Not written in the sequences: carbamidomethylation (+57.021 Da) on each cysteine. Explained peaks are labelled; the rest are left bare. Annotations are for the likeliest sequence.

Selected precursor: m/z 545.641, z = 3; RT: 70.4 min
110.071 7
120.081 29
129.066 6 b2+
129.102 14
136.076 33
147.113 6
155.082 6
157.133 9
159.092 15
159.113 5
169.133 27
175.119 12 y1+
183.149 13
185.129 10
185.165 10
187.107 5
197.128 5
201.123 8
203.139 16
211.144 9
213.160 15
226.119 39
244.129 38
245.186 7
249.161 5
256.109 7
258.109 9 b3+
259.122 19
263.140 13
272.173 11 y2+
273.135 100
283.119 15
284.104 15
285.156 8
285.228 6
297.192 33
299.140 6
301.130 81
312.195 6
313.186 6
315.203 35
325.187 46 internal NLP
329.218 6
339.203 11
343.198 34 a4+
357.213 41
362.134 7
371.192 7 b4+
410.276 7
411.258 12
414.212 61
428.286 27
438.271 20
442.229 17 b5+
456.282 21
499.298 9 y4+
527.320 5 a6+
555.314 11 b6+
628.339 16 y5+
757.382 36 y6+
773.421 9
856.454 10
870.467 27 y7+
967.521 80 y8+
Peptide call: AGEIAIIPLEENLPR - almost certain, 99%
Elemental formula: C73H123N19O23 | Calculated mass: 1633.9039 Da | Intensity explained: 26% | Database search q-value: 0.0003 | Measured neutral mass: 1633.901 Da

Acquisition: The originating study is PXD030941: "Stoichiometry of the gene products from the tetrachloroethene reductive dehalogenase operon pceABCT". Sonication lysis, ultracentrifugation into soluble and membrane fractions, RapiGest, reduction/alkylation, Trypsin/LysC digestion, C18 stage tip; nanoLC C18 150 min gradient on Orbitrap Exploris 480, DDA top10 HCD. Protein cleavage by trypsin. These spectra were measured on Orbitrap Exploris 480.